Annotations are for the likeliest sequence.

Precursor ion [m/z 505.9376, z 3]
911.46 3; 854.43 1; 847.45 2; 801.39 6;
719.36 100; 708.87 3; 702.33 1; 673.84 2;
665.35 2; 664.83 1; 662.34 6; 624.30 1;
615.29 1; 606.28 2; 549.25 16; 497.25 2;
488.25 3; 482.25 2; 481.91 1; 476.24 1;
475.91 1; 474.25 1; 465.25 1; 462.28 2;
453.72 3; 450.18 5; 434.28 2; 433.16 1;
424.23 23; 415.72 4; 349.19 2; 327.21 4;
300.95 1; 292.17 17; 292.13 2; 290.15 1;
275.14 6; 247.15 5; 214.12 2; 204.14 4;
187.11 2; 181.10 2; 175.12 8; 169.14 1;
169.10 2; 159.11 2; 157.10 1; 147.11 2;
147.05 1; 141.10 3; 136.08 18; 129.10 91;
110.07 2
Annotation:
ion	m/z
y1	175.12
y7	801.39
y8++	465.25
y12++	665.35
y13++	708.87
b2	187.11
b5	488.25
b2-H2O	169.10
b13-H2O++	662.34
a2	159.11
Ranked matches:
#1 VSS[Formyl]SVVKPNNEATR 20%
#2 VSSS[Formyl]VVKPNNEATR 20%
The fragments leave the site open.

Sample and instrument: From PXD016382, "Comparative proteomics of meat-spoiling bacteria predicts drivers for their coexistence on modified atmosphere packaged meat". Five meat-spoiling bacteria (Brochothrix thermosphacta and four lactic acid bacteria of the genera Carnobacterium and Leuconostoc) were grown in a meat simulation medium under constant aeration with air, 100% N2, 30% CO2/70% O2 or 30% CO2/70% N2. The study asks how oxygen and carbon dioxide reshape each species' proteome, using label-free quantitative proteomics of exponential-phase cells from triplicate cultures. Conditions of this sample: material: bacterial cells; medium: meat simulation medium; time: exponential growth phase. Enzyme used for proteolysis: trypsin. Instrument: Q Exactive HF-X; fragmentation: HCD.